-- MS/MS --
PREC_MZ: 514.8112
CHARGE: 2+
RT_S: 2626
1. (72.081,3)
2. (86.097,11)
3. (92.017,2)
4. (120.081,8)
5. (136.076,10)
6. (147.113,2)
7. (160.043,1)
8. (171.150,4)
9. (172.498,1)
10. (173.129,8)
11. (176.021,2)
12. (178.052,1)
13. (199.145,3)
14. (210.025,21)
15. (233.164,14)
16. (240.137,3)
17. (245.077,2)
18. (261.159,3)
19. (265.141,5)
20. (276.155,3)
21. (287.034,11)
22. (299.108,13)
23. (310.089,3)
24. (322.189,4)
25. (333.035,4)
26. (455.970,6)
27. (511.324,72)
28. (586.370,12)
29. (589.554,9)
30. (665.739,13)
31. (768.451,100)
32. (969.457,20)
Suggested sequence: no peptide assigned
Neutral mass: 1027.608 Da

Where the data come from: Digestion: trypsin. Note that the instrument was Q Exactive.